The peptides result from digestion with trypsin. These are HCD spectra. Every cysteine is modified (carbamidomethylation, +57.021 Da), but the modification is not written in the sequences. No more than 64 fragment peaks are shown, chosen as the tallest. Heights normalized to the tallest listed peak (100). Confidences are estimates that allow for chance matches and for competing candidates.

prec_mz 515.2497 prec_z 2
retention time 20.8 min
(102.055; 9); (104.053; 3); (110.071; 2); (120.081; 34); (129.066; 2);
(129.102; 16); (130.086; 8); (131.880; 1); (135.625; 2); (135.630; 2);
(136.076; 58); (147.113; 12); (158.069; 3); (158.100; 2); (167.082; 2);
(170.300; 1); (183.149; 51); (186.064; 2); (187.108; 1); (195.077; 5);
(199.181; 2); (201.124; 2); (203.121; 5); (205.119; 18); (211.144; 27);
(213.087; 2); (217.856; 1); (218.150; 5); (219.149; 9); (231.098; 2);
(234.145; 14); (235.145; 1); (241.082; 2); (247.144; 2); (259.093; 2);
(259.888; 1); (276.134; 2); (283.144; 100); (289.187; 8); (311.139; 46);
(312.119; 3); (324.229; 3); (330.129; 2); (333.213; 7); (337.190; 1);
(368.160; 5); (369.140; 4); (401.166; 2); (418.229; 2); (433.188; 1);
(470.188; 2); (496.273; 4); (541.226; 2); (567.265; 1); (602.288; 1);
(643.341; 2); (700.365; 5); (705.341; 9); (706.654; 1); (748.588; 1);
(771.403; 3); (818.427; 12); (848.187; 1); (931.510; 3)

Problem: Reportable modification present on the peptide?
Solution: Modifications to report: none.

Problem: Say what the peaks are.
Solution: a1 at 102.055 | Imm-F at 120.081 | y1-H2O at 129.102 | y1-NH3 at 130.086 | Imm-Y at 136.076 | y1 at 147.113 | a2 at 231.098 | y2 at 234.145 | b2-H2O at 241.082 | b2 at 259.093 | AGF internal at 276.134 | b3-H2O at 312.119 | b3 at 330.129 | y3 at 333.213 | GFY internal at 368.160 | b4-H2O at 369.140 | y4 at 496.273 | y5 at 643.341 | y6 at 700.365 | y7 at 771.403

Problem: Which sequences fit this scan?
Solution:
* EEAGFYVSK 0.99